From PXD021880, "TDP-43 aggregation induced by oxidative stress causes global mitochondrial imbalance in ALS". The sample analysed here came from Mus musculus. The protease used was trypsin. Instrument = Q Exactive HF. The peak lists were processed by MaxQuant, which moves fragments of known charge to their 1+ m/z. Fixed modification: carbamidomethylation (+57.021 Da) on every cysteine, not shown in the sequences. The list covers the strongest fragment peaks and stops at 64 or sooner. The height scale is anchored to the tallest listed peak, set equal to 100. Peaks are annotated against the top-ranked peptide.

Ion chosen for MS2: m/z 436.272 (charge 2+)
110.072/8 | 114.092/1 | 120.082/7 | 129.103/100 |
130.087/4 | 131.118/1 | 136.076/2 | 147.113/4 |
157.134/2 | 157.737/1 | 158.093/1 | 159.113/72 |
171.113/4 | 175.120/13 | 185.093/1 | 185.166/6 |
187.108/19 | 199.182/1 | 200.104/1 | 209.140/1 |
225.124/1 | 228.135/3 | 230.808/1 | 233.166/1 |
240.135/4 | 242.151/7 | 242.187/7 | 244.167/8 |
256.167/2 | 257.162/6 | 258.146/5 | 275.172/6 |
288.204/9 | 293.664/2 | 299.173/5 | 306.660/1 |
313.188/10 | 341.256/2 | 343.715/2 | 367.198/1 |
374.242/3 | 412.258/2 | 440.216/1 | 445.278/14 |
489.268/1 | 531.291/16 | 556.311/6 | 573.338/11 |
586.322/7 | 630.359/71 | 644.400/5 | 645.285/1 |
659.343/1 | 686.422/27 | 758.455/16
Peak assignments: y1 at 147.113 | y2 at 275.172 | y5 at 573.338 | y6 at 630.359 | b2 at 242.187 | b4 at 412.258 | y1-H2O at 129.103 | y1-NH3 at 130.087 | y2-H2O at 257.162 | y2-NH3 at 258.146 | y5-NH3 at 556.311 | int(GP[Oxidation]K) at 299.173
Candidate: KLGP[Oxidation]KGQK, probable; or LKVNELR, unlikely
The fragments do not clearly separate these candidates.
Mods: oxidation on P4
Molecular formula: C38H70N12O11
Protein: Collagen alpha-1(II) chain (Col2a1, P28481)
Protein positions: 98-105
Neutral mass: 870.529 Da